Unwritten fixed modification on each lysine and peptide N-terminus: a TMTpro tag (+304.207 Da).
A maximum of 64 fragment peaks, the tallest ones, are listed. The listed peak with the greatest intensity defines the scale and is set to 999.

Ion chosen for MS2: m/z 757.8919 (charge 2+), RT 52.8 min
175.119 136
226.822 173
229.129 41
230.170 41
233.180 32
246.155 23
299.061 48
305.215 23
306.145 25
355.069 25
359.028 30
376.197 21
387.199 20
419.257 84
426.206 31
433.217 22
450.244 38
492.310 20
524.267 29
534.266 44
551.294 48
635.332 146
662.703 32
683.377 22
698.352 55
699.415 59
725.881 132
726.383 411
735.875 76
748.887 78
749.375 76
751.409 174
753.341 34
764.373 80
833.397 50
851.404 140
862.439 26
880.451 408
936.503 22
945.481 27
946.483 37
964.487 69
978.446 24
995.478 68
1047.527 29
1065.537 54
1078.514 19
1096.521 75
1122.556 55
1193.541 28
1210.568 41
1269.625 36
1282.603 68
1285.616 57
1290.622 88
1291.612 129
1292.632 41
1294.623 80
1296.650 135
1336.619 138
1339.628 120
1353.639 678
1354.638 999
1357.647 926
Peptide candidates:
1. NTDESITGFAR: 0.99
Calculated mass: 1513.7697 Da; Explained intensity: 31%; Bond coverage: 10 of 10; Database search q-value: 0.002; Termini: one end was not made by the enzyme
Assigned peaks: 175.119 (y1), 229.129 (y2-NH3), 246.155 (y2), 305.215 (whole tag), 306.145 (internal TGF), 376.197 (y3-NH3), 419.257 (b1), 433.217 (y4-NH3), 450.244 (y4), 492.310 (a2), 534.266 (y5-NH3), 551.294 (y5), 635.332 (b3), 748.887 (precursor-H2O^2), 749.375 (precursor-NH3^2), 751.409 (y7), 764.373 (b4), 833.397 (b5-H2O), 851.404 (b5), 862.439 (y8-H2O), 880.451 (y8), 946.483 (b6-H2O), 964.487 (b6), 978.446 (y9-NH3), 995.478 (y9), 1047.527 (b7-H2O), 1065.537 (b7), 1078.514 (y10-H2O), 1096.521 (y10), 1122.556 (b8), 1269.625 (b9)

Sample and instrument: Proteins were subjected to digestion with trypsin. Spectra from Orbitrap Fusion Lumos.